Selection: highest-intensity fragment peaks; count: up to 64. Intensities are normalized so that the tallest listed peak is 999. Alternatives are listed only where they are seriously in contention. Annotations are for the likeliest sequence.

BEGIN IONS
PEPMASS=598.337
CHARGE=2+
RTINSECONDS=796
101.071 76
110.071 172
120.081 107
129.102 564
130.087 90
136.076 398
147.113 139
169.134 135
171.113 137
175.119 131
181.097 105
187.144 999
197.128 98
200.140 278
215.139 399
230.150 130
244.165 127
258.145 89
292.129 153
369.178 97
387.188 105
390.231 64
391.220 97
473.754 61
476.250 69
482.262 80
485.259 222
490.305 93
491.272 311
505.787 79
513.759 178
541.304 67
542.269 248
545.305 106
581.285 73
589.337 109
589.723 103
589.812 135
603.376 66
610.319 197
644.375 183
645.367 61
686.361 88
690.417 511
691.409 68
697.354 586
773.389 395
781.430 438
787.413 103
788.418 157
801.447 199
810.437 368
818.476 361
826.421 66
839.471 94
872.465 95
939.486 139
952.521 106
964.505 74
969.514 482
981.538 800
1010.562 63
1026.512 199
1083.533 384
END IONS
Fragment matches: 147.113: y1; 490.305: y4; 603.376: y5; 690.417: y6; 818.476: y7; 981.538: y8; 491.272: y8++; 215.139: b2; 129.102: y1-H2O; 130.087: y1-NH3; 801.447: y7-NH3; 964.505: y8-NH3; 482.262: y8-H2O++; 197.128: b2-H2O; 187.144: a2; 589.337: prec-H2O++; 101.071: Q immonium; 136.076: Y immonium
Call: TLYQSINTKK (99%)
Modifications: none
Chemical formula: C53H90N14O17
Monoisotopic mass: 1194.6608 Da
Matched intensity: 42%
Bonds covered: 6 of 9
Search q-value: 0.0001
From protein: Rad50/SbcC-type AAA domain-containing protein (Amuc_0328, B2UMW2)
Protein's organism: Akkermansia muciniphila
Measured neutral mass: 1194.659 Da
Looks chimeric with: LGSELSGYKDK (2+, m/z 598.81): 171.113: b2; 258.145: b3; 387.188: b4; 610.319: y5; 697.354: y6; 810.437: y7; 1026.512: y9; 1083.533: y10

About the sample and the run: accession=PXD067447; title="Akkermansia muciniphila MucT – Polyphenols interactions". Organism(s): Akkermansia muciniphila ATCC BAA-835. The sample: strain: MucT (ATCC BAA-835); material: cells; medium: basal medium; treatment: vehicle control; time: 21 h. The digest was prepared with trypsin. MS instrument: Orbitrap Exploris 480 | fragmentation: HCD.